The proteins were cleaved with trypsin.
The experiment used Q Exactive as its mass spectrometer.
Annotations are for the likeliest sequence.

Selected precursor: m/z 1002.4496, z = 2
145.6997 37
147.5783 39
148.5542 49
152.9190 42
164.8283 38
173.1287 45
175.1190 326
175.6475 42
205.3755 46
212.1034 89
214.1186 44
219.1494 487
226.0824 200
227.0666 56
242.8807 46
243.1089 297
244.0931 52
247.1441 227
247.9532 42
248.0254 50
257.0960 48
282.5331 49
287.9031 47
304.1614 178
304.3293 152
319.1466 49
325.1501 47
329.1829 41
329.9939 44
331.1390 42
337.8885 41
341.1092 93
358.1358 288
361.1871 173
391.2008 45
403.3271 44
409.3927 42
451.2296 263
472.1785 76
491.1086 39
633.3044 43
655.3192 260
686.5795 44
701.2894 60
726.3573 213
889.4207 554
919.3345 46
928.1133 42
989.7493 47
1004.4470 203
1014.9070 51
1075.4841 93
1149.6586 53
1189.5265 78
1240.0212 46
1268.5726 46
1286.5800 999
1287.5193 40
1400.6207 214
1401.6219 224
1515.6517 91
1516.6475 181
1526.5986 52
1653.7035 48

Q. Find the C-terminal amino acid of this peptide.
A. Arginine, R.

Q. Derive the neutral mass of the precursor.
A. 2002.885 Da, obtained as 2 × (m/z − 1.00728).

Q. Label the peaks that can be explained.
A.
mz,ion
175.1190,y1
212.1034,int(NP)
214.1186,int(VN)
219.1494,a2
243.1089,int(NQ)
244.0931,int(QD)
247.1441,b2
304.1614,y2
358.1358,int(NQD)
361.1871,b3
451.2296,y3
472.1785,int(NQDN)
655.3192,y5
701.2894,b6-NH3
726.3573,y6
889.4207,y7
1004.4470,y8
1075.4841,y9
1189.5265,y10
1268.5726,y11-H2O
1286.5800,y11
1400.6207,y12
1401.6219,y12 isotope
1515.6517,y13

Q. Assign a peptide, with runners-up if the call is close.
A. FVNQDNPNADYAGFFER, probability 99%

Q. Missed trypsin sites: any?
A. Count: 0.

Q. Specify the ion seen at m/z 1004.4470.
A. The m/z 1004.4470 peak is y8, meaning the last 8 residues (DYAGFFER), charge 1+.

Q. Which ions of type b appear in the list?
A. b2 and b3.